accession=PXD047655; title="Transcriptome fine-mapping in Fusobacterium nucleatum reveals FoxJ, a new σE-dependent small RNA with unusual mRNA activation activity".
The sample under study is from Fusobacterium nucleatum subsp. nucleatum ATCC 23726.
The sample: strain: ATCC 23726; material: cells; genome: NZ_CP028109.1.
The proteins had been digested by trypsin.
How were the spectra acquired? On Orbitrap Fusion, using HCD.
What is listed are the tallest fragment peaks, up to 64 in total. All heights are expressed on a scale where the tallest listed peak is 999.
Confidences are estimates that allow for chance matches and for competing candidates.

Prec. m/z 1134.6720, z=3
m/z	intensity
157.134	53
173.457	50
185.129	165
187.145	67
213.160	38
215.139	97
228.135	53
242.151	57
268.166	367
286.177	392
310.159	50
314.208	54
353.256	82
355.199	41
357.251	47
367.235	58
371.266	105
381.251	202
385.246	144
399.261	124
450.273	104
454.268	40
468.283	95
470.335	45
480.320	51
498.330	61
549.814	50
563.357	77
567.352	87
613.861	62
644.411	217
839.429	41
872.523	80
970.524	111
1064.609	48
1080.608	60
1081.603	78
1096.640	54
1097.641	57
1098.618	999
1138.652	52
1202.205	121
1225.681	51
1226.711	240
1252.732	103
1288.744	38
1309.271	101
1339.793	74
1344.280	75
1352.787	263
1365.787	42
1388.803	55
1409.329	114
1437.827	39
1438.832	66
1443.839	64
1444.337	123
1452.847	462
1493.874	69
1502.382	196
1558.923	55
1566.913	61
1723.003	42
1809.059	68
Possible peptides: {"IATLVSLSLTPLRIDEIINIKPEIDRVEIK": "99%"}
Mods: none; Molecular formula: C154H269N39O46; Calculated mass: 3400.9909 Da; Intensity explained: 83%; Bond coverage: 17 of 29; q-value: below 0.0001; Organism: Fusobacterium nucleatum
Fragment annotation: 1098.62 [y9], 1452.85 [y25++], 286.18 [b3], 268.17 [b3-H2O], 1352.79 [y23++], 1226.71 [y10], 644.41 [y5], 381.25 [b4-H2O], 1502.38 [y26++], 185.13 [b2], 385.25 [internal ATLV], 399.26 [b4], 1444.34 [y25-NH3++], 1202.21 [y20++], 1409.33 [y24++], 371.27 [a4], 1252.73 [y21++], 1309.27 [y22++], 215.14 [internal TL], 468.28 [internal IKPE], 567.35 [b6-H2O], 872.52 [y7], 1081.60 [y9-H2O isotope], 1344.28 [y23-NH3++], 1339.79 [y11], 1493.87 [y26-NH3++], 1809.06 [y15], 187.15 [internal TL-CO], 1443.84 [y25-H2O++], 613.86 [y10++], 1566.91 [y13], 498.33 [b5], 1080.61 [y9-H2O], 1558.92 [y27++], 314.21 [internal TLV], 157.13 [a2], 228.14 [internal IN], 480.32 [b5-H2O], 549.81 [y9++], 470.34 [a5], 1723.00 [b16], 355.20 [internal KPE], 213.16 [internal LV]